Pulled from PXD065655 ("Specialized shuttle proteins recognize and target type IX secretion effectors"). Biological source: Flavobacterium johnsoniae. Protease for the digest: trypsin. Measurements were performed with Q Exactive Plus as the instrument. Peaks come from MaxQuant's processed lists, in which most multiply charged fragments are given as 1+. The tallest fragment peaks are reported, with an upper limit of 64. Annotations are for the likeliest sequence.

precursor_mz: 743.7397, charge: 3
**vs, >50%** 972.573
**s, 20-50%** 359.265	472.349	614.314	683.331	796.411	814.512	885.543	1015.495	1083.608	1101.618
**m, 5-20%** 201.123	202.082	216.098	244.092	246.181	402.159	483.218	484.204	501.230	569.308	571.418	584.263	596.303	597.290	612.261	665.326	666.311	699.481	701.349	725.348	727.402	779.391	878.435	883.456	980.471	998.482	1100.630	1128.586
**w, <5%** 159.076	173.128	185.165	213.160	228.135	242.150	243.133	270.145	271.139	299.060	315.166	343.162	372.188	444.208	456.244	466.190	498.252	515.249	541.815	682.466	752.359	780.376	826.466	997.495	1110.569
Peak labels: 246.181 [y2+ +VK] | 359.265 [y3+ +L] | 472.349 [y4+ +L] | 571.418 [y5+ +V] | 699.481 [y6+ +Q] | 885.543 [y8+ +AD] | 972.573 [y9+ +S] | 1100.630 [y10+ +Q] | 271.139 [b3+ +VGN] | 372.188 [b4+ +T] | 501.230 [b5+ +E] | 614.314 [b6+ +L] | 701.349 [b7+ +S] | 1128.586 [b11+] | 1083.608 [y10-NH3+] | 541.815 [y10-H2O++] | 483.218 [b5-H2O+] | 484.204 [b5-NH3+] | 596.303 [b6-H2O+] | 597.290 [b6-NH3+] | 683.331 [b7-H2O+] | 883.456 [b9-H2O+] | 997.495 [b10-H2O+] | 998.482 [b10-NH3+] | 1110.569 [b11-H2O+] | 159.076 [internal-SA] | 173.128 [internal-LS-CO] | 185.165 [internal-VL-CO] | 201.123 [internal-LS] | 202.082 [internal-SN] | 213.160 [internal-VL] | 216.098 [internal-NT] | 228.135 [internal-NL] | 242.150 [internal-LQ] | 243.133 [internal-EL] | 244.092 [internal-DQ] | 315.166 [internal-ISN] | 343.162 [internal-DQV] | 402.159 [internal-GNTE] | 456.244 [internal-DQVL]
Proposed sequence: VGNTELSISNLQSADQVLLVK isolated at M+1 - 85%; VGNTELSISNLQ[Deamidated]SADQVLLVK - 5%
Deamidation and a 13C precursor both add about 1 Da.
PTMs: none
Calculated monoisotopic mass: 2227.2060 Da
Cleavages seen: 13 of 20
Protein: T9SS sorting signal type C domain-containing protein (SAMN05444388_1341, A0A1M5WDX0)
Position in protein: 426-446
Organism: Flavobacterium johnsoniae
Neutral mass: 2228.197 Da (M+1 peak)